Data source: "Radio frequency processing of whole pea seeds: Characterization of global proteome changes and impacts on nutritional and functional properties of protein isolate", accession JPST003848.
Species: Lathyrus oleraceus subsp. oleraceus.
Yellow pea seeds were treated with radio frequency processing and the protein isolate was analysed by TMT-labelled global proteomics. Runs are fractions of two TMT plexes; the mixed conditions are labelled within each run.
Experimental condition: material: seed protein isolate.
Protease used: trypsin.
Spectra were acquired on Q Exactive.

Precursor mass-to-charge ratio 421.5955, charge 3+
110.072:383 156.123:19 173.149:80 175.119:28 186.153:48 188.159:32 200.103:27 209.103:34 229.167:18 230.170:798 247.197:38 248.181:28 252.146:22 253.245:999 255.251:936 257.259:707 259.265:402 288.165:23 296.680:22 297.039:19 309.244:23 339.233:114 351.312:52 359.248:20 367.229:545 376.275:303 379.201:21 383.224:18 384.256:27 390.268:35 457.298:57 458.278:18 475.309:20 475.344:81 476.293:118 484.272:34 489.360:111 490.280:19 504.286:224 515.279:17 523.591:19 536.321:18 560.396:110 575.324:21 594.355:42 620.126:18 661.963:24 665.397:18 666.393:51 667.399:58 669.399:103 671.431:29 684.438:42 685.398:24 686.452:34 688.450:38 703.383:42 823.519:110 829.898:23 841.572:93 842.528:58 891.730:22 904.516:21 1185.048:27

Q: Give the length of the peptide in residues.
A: Peptide length = 7 residues.

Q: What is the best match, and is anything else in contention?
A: [TMT6plex]-HHAQALK[TMT6plex] (confident, 99%)

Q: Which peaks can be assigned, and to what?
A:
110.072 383 immonium H
156.123 19 ?
173.149 80 ?
175.119 28 ?
186.153 48 ?
188.159 32 ?
200.103 27 ?
209.103 34 ?
229.167 18 ?
230.170 798 whole tag
247.197 38 ?
248.181 28 ?
252.146 22 ?
253.245 999 ?
255.251 936 ?
257.259 707 ?
259.265 402 ?
288.165 23 b3 2+
296.680 22 ?
297.039 19 ?
309.244 23 ?
339.233 114 a1
351.312 52 ?
359.248 20 y1-NH3
367.229 545 b1
376.275 303 y1
379.201 21 b5-NH3 2+
383.224 18 ?
384.256 27 ?
390.268 35 ?
457.298 57 ?
458.278 18 ?
475.309 20 ?
475.344 81 ?
476.293 118 a2
484.272 34 ?
489.360 111 y2
490.280 19 ?
504.286 224 b2
515.279 17 ?
523.591 19 ?
536.321 18 ?
560.396 110 y3
575.324 21 b3
594.355 42 ?
620.126 18 ?
661.963 24 ?
665.397 18 ?
666.393 51 ?
667.399 58 ?
669.399 103 ?
671.431 29 y4-NH3
684.438 42 ?
685.398 24 ?
686.452 34 ?
688.450 38 y4
703.383 42 b4
823.519 110 ?
829.898 23 ?
841.572 93 ?
842.528 58 ?
891.730 22 ?
904.516 21 ?
1185.048 27 ?